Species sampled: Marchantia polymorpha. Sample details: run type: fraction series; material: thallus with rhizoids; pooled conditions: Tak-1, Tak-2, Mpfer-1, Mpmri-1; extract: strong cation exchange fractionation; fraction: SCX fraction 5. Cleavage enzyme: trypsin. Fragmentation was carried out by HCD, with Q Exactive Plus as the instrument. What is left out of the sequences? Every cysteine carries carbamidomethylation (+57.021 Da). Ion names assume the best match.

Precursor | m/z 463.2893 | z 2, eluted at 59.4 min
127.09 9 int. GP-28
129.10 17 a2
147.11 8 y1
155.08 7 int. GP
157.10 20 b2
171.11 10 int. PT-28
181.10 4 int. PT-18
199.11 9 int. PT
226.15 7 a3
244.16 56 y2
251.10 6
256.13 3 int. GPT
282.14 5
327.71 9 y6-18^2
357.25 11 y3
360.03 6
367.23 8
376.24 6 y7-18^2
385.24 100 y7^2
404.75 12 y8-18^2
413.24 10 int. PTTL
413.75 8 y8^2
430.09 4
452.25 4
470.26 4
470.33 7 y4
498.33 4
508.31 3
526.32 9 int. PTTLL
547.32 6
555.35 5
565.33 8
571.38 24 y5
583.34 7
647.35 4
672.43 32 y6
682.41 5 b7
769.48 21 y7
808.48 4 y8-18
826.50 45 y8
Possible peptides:
1. VGPTTLLPK (high)
Modified residues: none
Formula: C43H76N10O12
Theoretical neutral mass: 924.5644 Da
Mass error: -0.4 ppm
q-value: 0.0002
Neutral mass: 924.564 Da
Residues the ladder does not order: none